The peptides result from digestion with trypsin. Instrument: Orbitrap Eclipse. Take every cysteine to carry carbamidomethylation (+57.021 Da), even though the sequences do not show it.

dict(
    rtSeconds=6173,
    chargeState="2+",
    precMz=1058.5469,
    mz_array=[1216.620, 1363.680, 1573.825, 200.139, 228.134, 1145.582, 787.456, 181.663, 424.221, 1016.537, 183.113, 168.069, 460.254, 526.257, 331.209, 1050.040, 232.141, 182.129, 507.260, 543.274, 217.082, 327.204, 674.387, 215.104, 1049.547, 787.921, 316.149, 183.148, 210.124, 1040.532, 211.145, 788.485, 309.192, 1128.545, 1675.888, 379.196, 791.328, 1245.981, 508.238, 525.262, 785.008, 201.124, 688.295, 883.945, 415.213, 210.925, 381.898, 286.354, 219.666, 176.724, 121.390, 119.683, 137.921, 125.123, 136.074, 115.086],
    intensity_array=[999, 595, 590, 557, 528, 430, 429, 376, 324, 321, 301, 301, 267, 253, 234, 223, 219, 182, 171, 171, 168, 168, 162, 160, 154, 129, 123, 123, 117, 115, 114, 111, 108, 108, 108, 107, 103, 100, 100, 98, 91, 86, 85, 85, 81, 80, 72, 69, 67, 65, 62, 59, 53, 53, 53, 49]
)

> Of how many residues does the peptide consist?
Residues: 19.

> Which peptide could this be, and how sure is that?
QVVDTPLFAENDLTLEVGR
Estimated probability: 0.99
Also possible: n/a

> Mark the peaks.
m/z 183.148: internal PL-CO
m/z 200.139: a2
m/z 210.124: b2-H2O
m/z 211.145: internal PL
m/z 215.104: internal VD
m/z 217.082: internal DT
m/z 228.134: b2
m/z 232.141: y2
m/z 309.192: b3-H2O
m/z 316.149: internal VDT
m/z 327.204: b3
m/z 331.209: y3
m/z 424.221: b4-H2O
m/z 460.254: y4
m/z 525.262: b5-H2O
m/z 543.274: b5
m/z 674.387: y6
m/z 1016.537: y9
m/z 1049.547: precursor-H2O^2
m/z 1050.040: precursor-NH3^2
m/z 1128.545: y10-NH3
m/z 1145.582: y10
m/z 1216.620: y11
m/z 1363.680: y12
m/z 1573.825: y14